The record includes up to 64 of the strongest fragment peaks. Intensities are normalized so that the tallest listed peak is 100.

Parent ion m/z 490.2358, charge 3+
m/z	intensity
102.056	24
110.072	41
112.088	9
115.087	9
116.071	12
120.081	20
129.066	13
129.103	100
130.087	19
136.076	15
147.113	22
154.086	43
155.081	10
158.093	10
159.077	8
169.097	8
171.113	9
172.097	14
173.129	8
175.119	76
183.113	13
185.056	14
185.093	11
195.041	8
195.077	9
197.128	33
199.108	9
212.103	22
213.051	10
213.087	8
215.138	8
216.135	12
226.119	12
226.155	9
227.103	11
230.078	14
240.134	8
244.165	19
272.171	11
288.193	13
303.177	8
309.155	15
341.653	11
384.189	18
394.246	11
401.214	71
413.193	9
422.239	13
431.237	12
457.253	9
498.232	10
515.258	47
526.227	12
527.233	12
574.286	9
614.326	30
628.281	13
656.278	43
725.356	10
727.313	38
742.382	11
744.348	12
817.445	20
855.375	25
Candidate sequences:
#1 (cam)-AFHNEAQVNPER (prob. 70%)
#2 AFH(cam)NEAQVNPER (prob. 15%)
Too few site-determining ions to place the modification firmly.
Protein match: T-complex protein 1 subunit alpha (TCP1, P17987); Organism: Homo sapiens; Neutral mass: 1467.686 Da
Identified fragments, assuming the first: 175.119 is y1+, 401.214 is y3+, 515.258 is y4+, 656.278 is b5+, 110.072 is Imm-H, 727.313 is b6+, 614.326 is y5+, 855.375 is b7+, 102.056 is Imm-E, 212.103 is int(NP), 120.081 is Imm-F, 384.189 is y3-NH3+, 129.066 is b1+, 628.281 is a5+, 527.233 is b4+, 526.227 is b9-NH3++, 227.103 is int(PE), 742.382 is y6+, 158.093 is y1-NH3+, 725.356 is y6-NH3+, 498.232 is y4-NH3+, 199.108 is int(PE-CO), 112.088 is Imm-R-NH3, 413.193 is b3+

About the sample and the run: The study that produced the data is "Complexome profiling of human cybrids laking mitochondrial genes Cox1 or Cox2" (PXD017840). Derived from Homo sapiens. Recorded for this sample: run type: fraction series; strain: 143B osteosarcoma-derived cybrid; genotype: lacking mitochondrial MT-CO1 (Cox1); extract: blue-native gel slice, in-gel tryptic digest; fraction: 36. Enzymatic digestion was performed using trypsin. The mass spectrometer used was Q Exactive, with HCD as the fragmentation method.